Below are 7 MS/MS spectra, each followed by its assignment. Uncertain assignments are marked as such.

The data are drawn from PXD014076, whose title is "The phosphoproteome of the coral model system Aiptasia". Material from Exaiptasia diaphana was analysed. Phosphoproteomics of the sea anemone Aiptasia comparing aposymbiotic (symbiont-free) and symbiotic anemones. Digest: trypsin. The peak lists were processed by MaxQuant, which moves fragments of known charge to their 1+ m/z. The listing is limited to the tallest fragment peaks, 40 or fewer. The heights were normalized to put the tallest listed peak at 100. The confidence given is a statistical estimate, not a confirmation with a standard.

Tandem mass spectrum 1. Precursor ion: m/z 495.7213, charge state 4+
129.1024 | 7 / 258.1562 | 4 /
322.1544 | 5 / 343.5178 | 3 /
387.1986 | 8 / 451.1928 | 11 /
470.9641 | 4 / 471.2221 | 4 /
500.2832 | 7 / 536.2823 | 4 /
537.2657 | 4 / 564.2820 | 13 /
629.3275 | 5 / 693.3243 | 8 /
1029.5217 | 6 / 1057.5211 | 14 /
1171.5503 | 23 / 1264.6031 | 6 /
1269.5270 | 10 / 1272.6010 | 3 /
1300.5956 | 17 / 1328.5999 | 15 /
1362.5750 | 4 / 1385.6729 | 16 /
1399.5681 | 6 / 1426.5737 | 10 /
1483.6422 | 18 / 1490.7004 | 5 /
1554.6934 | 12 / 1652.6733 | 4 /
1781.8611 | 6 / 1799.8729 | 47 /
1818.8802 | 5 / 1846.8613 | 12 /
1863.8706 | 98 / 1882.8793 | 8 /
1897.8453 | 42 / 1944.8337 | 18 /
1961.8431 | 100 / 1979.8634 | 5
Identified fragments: y2 = 322.1544, y3 = 451.1928, y4 = 564.2820, y5 = 693.3243, y11 = 1426.5737, y13 = 1652.6733, y2-64 = 258.1562, y3-64 = 387.1986, y4-64 = 500.2832, y5-64 = 629.3275, y11-98 = 1328.5999, y11-64 = 1362.5750, y13-98 = 1554.6934, b5-18 = 536.2823, b5-17 = 537.2657, b11-18 = 1269.5270, b12-17 = 1399.5681, prec-98^4 = 471.2221, prec = 1979.8634
Best match: QAKPETRGS[Phospho]HDEIEM[Oxidation]R (prob. 65%); or QAKPET[Phospho]RGSHDEIEM[Oxidation]R (prob. 25%)
The doubt is over which residue is modified.
Taxon: Exaiptasia diaphana

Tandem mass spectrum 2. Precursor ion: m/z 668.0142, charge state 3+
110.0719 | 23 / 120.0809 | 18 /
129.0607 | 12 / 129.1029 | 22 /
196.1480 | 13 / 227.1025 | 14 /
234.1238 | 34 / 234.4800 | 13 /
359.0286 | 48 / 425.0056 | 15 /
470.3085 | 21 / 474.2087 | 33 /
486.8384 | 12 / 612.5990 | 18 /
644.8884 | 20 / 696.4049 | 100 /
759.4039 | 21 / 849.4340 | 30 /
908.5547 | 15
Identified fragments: y4 = 470.3085, y6 = 696.4049, y8 = 908.5547, b8^2 = 474.2087, b8-98 = 849.4340, internal PE = 227.1025, immonium H = 110.0719, immonium F = 120.0809
Best match: RLSTGS[Phospho]HQFLVPEVPVR (prob. 40%); or RLS[Phospho]TGSHQFLVPEVPVR (prob. 35%); or RLST[Phospho]GSHQFLVPEVPVR (prob. 15%)
The doubt is over which residue is modified.
Taxon: Exaiptasia diaphana

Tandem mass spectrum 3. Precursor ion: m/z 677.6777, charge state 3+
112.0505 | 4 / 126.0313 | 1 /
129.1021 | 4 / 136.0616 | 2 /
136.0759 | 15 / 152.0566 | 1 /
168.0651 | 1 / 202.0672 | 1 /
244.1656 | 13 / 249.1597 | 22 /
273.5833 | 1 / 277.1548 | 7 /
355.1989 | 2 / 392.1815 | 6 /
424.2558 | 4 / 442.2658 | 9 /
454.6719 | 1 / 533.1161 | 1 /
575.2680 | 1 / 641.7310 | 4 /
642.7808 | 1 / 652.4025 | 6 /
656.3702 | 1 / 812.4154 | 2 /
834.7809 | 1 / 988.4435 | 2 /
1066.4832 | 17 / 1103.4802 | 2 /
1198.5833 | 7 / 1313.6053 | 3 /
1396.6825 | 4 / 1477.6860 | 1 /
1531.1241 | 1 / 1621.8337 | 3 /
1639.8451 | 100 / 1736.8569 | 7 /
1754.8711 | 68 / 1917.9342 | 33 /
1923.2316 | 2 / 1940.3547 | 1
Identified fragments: y2 = 244.1656, y4 = 442.2658, y6 = 652.4025, y14 = 1639.8451, y15 = 1754.8711, y16 = 1917.9342, b2 = 277.1548, b3 = 392.1815, b8 = 988.4435, y1-18 = 129.1021, y4-18 = 424.2558, y14-18 = 1621.8337, y15-18 = 1736.8569, a2 = 249.1597, immonium Y = 136.0759
Best match: IYDPNNDRYEVPIPTPK (prob. 90%)
Modifications: none
Intensity explained: 82%
Taxon: Exaiptasia diaphana

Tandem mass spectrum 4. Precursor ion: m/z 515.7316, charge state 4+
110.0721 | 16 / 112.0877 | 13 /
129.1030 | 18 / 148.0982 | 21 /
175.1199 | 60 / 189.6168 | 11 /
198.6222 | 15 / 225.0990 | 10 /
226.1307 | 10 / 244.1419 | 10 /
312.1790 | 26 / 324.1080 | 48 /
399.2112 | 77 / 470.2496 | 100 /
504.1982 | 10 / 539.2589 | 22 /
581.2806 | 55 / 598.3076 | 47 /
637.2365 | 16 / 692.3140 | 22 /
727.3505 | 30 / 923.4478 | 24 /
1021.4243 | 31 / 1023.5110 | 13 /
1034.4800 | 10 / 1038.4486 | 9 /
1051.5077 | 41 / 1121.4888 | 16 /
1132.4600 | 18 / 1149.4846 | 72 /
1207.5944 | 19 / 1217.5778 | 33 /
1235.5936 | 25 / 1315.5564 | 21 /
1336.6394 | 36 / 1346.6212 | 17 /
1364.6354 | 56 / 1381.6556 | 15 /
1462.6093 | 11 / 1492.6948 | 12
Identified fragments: y1 = 175.1199, y2 = 312.1790, y3 = 399.2112, y4 = 470.2496, y5 = 598.3076, y6 = 727.3505, b2 = 324.1080, b5 = 637.2365, b8 = 1021.4243, b9 = 1149.4846, b12 = 1462.6093, y5-17 = 581.2806, b2-98 = 226.1307, b4-18 = 504.1982, b5-98 = 539.2589, b8-98 = 923.4478, b9-98 = 1051.5077, b9-17 = 1132.4600, b11-98 = 1235.5936, b11-18 = 1315.5564, b12-98 = 1364.6354, b13-98 = 1492.6948, a9 = 1121.4888, internal SH = 225.0990, immonium H = 110.0721, immonium R-17 = 112.0877
Best match: RS[Phospho]PTDNNRQPSEQASHR (prob. 85%); or RSPT[Phospho]DNNRQPSEQASHR (prob. 10%)
The doubt is over which residue is modified.
Modifications: phosphorylation on S2
Intensity explained: 78%
Taxon: Exaiptasia diaphana

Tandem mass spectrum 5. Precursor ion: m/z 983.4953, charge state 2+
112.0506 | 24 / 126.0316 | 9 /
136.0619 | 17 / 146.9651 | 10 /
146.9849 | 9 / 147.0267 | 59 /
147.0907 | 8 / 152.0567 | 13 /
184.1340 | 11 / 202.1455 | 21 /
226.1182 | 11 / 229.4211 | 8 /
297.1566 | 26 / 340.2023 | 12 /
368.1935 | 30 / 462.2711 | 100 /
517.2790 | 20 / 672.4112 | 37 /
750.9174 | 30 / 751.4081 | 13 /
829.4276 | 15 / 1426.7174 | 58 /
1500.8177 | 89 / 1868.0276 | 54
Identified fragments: y4 = 462.2711, y6 = 672.4112, y13 = 1500.8177, y13^2 = 750.9174, b3-98 = 297.1566, b4-98 = 368.1935, internal PQ = 226.1182
Best match: INS[Phospho]APQFQSIQPIPAFK (prob. 90%)
Modifications: phosphorylation on S3
Intensity explained: 47%
Taxon: Exaiptasia diaphana

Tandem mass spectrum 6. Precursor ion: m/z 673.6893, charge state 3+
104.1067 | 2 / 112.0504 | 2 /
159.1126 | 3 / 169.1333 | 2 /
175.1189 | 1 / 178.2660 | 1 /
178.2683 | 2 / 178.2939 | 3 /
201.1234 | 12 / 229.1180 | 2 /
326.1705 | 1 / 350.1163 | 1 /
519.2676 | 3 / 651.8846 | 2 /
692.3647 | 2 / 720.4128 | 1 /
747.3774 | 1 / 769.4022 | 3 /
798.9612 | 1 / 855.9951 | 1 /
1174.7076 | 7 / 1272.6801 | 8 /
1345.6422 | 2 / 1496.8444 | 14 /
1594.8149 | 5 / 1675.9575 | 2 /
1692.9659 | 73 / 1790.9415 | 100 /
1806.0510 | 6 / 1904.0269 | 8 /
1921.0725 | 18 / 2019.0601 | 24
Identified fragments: y1 = 175.1189, y11 = 1272.6801, y13^2 = 769.4022, y14 = 1594.8149, y16 = 1790.9415, y17 = 1904.0269, b2 = 229.1180, b3 = 326.1705, b7 = 747.3774, y11-98 = 1174.7076, y12-98^2 = 651.8846, y12-17^2 = 692.3647, y13-98^2 = 720.4128, y14-98 = 1496.8444, y16-98 = 1692.9659, y17-98 = 1806.0510, a2 = 201.1234, prec = 2019.0601, internal PVGHQ = 519.2676
Best match: DIPVGHQPPSRPAS[Phospho]VLLR (prob. 55%); or DIPVGHQPPS[Phospho]RPASVLLR (prob. 35%)
The doubt is over which residue is modified.

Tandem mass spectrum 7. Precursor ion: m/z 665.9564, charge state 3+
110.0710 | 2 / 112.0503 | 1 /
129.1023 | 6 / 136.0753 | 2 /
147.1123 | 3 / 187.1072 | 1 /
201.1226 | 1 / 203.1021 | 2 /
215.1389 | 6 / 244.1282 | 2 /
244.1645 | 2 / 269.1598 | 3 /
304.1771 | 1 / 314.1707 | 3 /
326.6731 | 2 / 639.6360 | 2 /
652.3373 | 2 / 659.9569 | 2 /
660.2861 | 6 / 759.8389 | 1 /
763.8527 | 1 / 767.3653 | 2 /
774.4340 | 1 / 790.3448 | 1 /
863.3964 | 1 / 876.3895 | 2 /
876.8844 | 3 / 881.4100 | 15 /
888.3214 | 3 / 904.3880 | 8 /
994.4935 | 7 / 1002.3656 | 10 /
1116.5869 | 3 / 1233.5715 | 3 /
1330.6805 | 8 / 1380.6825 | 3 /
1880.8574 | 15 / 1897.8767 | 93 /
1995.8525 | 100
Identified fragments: y1 = 147.1123, y4^2 = 269.1598, y5 = 652.3373, y5^2 = 326.6731, y6 = 767.3653, y7 = 881.4100, y8 = 994.4935, b2 = 304.1771, b8 = 888.3214, b9 = 1002.3656, y1-18 = 129.1023, y7-18 = 863.3964, b8-98 = 790.3448, b9-98 = 904.3880, b16-98^2 = 876.3895, prec-18^3 = 659.9569, prec = 1995.8525, b16-98^2 13C = 876.8844
Best match: RFS[Phospho]ESSGGNINDDRFSK (prob. 40%); or RFSES[Phospho]SGGNINDDRFSK (prob. 30%); or RFSESS[Phospho]GGNINDDRFSK (prob. 30%)
The doubt is over which residue is modified.
Taxon: Exaiptasia diaphana